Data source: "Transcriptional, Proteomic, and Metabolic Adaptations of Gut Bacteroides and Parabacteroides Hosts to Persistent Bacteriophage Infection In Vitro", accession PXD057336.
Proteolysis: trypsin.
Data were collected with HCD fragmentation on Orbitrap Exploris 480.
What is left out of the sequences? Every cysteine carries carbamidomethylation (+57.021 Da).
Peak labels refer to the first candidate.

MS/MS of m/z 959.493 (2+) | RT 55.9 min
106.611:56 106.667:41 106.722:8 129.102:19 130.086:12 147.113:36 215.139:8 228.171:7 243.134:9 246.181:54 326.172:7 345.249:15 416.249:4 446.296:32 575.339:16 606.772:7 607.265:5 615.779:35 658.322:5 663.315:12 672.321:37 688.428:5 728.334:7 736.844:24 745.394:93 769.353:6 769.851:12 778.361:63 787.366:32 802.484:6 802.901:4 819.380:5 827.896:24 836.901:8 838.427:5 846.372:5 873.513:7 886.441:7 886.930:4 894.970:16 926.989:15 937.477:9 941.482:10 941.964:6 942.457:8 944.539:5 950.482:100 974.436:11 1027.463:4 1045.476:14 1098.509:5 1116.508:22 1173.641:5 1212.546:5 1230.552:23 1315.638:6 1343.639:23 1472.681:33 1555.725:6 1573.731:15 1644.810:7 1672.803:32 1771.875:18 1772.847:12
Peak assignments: [(950.482, "p-H2O 2+"), (745.394, "y13 2+"), (778.361, "b14-H2O 2+"), (246.181, "y2"), (672.321, "b12 2+"), (147.113, "y1"), (615.779, "b11 2+"), (1472.681, "b13"), (787.366, "b14 2+"), (1672.803, "b15"), (446.296, "y4"), (736.844, "b13 2+"), (827.896, "b15-H2O 2+"), (1343.639, "b12"), (1230.552, "b11"), (1116.508, "b10"), (129.102, "y1-H2O"), (1771.875, "b16"), (575.339, "y5"), (894.970, "y16 2+"), (345.249, "y3"), (1573.731, "b14"), (1045.476, "b9"), (130.086, "y1-NH3"), (663.315, "b12-H2O 2+"), (974.436, "b8"), (243.134, "b2"), (836.901, "b15 2+"), (215.139, "a2"), (1644.810, "a15"), (728.334, "b13-NH3 2+"), (606.772, "b11-H2O 2+"), (886.441, "b16 2+"), (228.171, "y2-H2O"), (873.513, "y8"), (1315.638, "a12"), (1555.725, "b14-H2O"), (607.265, "b11-NH3 2+"), (838.427, "y15 2+"), (688.428, "y6"), (1212.546, "b11-H2O"), (944.539, "y9"), (846.372, "b7"), (1173.641, "y11"), (1098.509, "b10-H2O"), (802.901, "y14 2+"), (1027.463, "b9-H2O")]
What it could be: {"ELADCRTQAANIETVVK": 0.99}
Mods: only the fixed ones | Intensity explained: 81% | Neutral mass: 1916.971 Da | Order not fixed by the main ion series: C5-R6